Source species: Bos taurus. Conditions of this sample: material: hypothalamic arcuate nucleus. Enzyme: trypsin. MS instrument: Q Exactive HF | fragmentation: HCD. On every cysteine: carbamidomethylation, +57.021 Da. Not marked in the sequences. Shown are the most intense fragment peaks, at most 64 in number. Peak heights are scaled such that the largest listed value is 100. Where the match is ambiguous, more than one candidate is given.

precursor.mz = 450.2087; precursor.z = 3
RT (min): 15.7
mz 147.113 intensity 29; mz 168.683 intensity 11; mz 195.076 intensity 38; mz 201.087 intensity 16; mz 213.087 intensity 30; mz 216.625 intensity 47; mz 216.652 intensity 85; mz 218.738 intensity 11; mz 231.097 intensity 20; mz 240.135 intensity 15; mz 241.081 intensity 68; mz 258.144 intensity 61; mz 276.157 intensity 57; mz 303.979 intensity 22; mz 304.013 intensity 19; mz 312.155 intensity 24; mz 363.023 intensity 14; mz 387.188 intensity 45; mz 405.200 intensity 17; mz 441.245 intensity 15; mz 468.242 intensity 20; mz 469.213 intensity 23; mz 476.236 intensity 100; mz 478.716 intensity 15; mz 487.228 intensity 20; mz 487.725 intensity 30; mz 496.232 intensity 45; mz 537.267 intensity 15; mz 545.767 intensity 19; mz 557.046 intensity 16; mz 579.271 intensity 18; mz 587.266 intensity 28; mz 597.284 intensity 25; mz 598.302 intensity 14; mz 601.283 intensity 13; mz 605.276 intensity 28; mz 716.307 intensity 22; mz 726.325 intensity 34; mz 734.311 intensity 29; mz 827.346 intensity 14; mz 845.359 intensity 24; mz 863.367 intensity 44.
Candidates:
1. EEVKEEEAEEK (very strong)
Modifications: none
Mass error: +0.1 ppm
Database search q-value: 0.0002
Order not shown by the fragments: none
Annotation:
* 476.236 = y4
* 241.081 = b2-H2O
* 258.144 = y2-H2O
* 276.157 = y2
* 496.232 = y8++
* 387.188 = y3-H2O
* 863.367 = y7
* 726.325 = b6-H2O
* 487.725 = y8-NH3++
* 147.113 = y1
* 734.311 = y6
* 605.276 = y5
* 587.266 = y5-H2O
* 597.284 = b5-H2O
* 845.359 = y7-H2O
* 716.307 = y6-H2O
* 468.242 = b4-H2O
* 231.097 = a2
* 487.228 = y8-H2O++
* 545.767 = y9++
* 405.200 = y3
* 201.087 = EA internal
* 601.283 = y10-H2O++